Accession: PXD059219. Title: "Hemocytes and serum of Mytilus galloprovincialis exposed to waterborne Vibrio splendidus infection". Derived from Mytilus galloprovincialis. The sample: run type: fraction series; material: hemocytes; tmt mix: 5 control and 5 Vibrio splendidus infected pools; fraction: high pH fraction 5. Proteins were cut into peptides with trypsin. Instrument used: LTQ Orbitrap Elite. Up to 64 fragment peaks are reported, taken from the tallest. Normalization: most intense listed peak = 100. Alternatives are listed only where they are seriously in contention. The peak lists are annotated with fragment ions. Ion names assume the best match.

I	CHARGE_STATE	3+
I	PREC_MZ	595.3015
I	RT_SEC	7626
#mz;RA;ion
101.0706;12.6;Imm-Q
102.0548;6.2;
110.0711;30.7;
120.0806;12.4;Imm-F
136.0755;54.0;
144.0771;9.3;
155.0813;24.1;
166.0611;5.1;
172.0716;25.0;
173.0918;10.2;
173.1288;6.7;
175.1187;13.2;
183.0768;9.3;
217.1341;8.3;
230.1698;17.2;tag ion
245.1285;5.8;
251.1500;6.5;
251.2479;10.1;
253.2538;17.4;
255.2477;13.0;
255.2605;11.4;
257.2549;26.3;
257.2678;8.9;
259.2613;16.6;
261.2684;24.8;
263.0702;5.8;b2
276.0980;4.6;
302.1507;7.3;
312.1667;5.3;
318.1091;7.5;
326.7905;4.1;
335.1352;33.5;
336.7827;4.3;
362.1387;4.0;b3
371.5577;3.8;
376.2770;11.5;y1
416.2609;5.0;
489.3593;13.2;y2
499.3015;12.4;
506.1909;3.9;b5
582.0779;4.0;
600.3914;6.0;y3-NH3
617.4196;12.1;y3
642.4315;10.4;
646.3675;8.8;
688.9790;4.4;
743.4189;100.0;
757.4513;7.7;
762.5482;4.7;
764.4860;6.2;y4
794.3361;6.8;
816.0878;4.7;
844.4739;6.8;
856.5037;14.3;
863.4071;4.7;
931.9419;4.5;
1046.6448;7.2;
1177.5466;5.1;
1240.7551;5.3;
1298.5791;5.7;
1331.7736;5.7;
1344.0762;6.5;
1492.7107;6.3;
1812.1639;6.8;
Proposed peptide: M[Oxidation]DVGSLSC[Carbamidomethyl]GPFQIK[TMT6plex]
Match probability: 0.85
Runners-up: none close
PTMs: oxidation on M1, carbamidomethylation on C8 and a TMT 6/10/11-plex tag on K14; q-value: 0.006; Observed mass: 1782.883 Da; Stretches of unproven order: M1-D2, G4-S5, L6-P10